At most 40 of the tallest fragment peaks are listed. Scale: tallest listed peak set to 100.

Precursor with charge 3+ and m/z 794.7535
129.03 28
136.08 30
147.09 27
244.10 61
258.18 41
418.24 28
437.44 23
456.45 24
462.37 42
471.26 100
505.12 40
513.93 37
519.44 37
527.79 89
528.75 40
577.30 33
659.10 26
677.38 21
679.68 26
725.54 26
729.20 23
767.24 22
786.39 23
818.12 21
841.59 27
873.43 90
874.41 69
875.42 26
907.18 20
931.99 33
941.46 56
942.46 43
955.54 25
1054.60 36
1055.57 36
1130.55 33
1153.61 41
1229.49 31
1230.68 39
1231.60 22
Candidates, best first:
- QERPQSTNIVVEQPVMQSAIK (prob. 90%)
Formula: C101H172N30O34S
Mass error: +0.6 ppm
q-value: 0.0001
Order not fixed by the main ion series: Q1-E2, R3-N8, E12-Q13, P14-V15, M16-Q17, S18-I20
Matched peaks:
147.09,y1
418.24,y4
677.38,y6
873.43,y8
437.44,y8^2
1130.55,y10
258.18,b2
941.46,b8
471.26,b8^2
1054.60,b9
527.79,b9^2
1153.61,b10
577.30,b10^2
129.03,y1-18
942.46,b8 isotope

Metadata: This one is from Xenopus laevis. Recorded for this sample: material: egg extract; extract: biotinylated H3.3 N-terminal tail peptide pull-down, streptavidin beads. Proteins were subjected to digestion with trypsin. Acquisition details: instrument Orbitrap Fusion, fragmentation HCD. Fragments were measured at unit resolution, so match them within 0.5 m/z.